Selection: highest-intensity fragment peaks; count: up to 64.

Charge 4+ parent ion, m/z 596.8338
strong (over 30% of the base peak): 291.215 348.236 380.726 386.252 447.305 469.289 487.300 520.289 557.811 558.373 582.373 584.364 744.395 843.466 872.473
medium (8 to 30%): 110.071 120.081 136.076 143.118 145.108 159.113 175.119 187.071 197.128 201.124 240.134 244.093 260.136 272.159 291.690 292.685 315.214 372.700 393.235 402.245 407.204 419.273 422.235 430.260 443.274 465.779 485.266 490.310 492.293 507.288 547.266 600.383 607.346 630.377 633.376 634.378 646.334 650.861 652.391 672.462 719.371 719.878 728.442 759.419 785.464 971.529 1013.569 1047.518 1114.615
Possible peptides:
1. [+144.1021]-AVATLQGEGLSVTGIVC[+57.0215]HVGK[+144.1021] - 99%
Mods: an iTRAQ 4-plex tag on the N-terminus, carbamidomethylation on C17 and an iTRAQ 4-plex tag on K21 | Molecular formula: C98[13C]6H178N28[15N]2O31S | Mass error: -3.2 ppm | Explained intensity: 55% | Species: Mus musculus | Precursor neutral mass: 2383.306 Da
Ions assigned: 291.215 [y1 +K[+144.1021]], 348.236 [y2 +G], 447.305 [y3 +V], 584.364 [y4 +H], 292.685 [y4^2], 744.395 [y5 +C[+57.0215]], 372.700 [y5^2], 843.466 [y6 +V], 422.235 [y6^2], 1013.569 [y8 +GI], 507.288 [y8^2], 1114.615 [y9 +T], 557.811 [y9^2], 607.346 [y10^2 +V], 650.861 [y11^2 +S], 315.214 [b2 +[+144.1021]-AV], 386.252 [b3 +A], 487.300 [b4 +T], 600.383 [b5 +L], 728.442 [b6 +Q], 785.464 [b7 +G], 971.529 [b9 +EG], 469.289 [b4-18], 582.373 [b5-18], 187.071 [int(GE)], 201.124 [int(LS)], 244.093 [int(GEG)], 272.159 [int(VAT)], 110.071 [Imm-H], 145.108 [cleaved tag]

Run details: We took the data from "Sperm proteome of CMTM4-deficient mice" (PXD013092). Source species: Mus musculus. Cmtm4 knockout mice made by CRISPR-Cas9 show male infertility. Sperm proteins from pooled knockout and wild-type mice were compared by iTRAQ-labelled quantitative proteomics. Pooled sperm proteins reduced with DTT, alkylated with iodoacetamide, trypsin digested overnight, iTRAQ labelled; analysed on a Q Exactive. Conditions of this sample: material: sperm; itraq mix: Cmtm4 knockout and wild type. Protein digestion was performed with trypsin. The mass spectrometer was Q Exactive.